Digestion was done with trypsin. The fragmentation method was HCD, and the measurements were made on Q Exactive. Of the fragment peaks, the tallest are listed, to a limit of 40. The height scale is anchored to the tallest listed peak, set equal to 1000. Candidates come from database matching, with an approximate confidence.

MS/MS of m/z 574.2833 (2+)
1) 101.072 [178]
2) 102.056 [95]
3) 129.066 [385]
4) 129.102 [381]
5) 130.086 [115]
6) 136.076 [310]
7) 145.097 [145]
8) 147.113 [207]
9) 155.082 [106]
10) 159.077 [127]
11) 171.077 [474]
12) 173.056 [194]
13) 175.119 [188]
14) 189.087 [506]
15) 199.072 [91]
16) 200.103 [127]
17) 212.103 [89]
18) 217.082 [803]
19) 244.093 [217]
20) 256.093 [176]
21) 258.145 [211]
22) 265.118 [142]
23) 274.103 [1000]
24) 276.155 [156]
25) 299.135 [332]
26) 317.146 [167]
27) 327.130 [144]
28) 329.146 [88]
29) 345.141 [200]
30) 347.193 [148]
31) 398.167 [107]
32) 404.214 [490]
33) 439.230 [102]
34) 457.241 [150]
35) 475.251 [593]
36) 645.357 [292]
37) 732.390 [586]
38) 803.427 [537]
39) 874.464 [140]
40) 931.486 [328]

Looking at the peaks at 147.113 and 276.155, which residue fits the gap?
Measured gap 129.042 versus residue mass 129.043: a match to glutamate (E).

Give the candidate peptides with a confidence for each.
{"TDGAASAVAGAEK": "firm"}

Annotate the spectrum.
y1 +K at 147.113; y2 +E at 276.155; y3 +A at 347.193; y4 +G at 404.214; y5 +A at 475.251; y7 +AV at 645.357; y8 +S at 732.390; y9 +A at 803.427; y10 +A at 874.464; y11 +G at 931.486; b2 +TD at 217.082; b3 +G at 274.103; b4 +A at 345.141; y1-H2O at 129.102; y1-NH3 at 130.086; y2-H2O at 258.145; y5-H2O at 457.241; b2-H2O at 199.072; b3-H2O at 256.093; b4-H2O at 327.130; b5-H2O at 398.167; a2 at 189.087; a4 at 317.146; int. GA-CO at 101.072; int. GA at 129.066; int. AS at 159.077; int. DG at 173.056; int. GAA at 200.103; int. DGA at 244.093; int. AGAE at 329.146; imm(E) at 102.056